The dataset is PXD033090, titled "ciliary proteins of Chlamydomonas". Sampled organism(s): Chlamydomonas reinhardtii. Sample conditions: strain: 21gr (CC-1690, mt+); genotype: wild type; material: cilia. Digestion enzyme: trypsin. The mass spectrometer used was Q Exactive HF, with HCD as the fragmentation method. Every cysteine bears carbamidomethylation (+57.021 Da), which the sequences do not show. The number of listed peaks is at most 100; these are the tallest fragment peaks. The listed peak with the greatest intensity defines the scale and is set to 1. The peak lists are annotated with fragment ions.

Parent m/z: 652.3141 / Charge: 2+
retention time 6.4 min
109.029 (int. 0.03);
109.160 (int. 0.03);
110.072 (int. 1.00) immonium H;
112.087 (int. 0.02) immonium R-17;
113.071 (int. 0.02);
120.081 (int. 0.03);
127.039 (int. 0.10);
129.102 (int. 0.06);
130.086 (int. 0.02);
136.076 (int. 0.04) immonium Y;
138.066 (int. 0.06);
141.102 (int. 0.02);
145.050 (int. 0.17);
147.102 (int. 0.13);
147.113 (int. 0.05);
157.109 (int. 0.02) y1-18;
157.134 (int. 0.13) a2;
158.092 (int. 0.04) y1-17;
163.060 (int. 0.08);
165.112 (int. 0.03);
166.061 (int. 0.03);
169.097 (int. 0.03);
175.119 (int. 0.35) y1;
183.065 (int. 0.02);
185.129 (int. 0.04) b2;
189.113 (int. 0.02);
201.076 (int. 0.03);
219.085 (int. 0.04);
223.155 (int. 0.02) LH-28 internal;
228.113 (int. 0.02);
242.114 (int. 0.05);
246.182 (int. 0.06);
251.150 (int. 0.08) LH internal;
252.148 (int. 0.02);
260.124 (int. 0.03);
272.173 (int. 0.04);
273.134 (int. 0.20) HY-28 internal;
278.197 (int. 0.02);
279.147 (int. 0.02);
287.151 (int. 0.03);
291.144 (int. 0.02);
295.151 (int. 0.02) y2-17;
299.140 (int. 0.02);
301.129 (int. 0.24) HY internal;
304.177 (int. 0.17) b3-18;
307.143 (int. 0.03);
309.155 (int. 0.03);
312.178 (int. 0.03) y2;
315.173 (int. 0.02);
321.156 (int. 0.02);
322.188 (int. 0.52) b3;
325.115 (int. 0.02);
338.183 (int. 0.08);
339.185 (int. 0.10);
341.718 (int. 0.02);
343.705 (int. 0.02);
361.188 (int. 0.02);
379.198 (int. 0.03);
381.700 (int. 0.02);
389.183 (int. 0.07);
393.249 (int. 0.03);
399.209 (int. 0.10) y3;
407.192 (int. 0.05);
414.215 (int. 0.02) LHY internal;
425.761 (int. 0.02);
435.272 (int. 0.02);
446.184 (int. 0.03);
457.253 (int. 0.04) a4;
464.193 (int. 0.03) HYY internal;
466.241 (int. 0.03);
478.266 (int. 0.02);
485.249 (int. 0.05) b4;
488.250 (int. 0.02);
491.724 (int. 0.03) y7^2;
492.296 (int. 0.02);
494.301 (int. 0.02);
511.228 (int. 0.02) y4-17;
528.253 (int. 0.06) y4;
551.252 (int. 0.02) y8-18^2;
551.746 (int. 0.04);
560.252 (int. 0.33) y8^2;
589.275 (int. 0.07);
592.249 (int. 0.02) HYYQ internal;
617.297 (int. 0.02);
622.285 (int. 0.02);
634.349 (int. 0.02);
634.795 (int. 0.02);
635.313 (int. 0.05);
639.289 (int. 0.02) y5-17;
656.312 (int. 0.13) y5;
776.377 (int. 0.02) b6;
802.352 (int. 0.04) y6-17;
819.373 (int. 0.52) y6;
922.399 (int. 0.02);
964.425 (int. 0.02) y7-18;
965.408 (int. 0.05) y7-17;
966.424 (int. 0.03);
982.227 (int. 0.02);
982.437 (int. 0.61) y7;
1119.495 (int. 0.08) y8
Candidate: ALHYYQESHR - 99%
Calculated mass: 1302.6105 Da | Matched intensity: 69% | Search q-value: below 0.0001 | Neutral mass: 1302.614 Da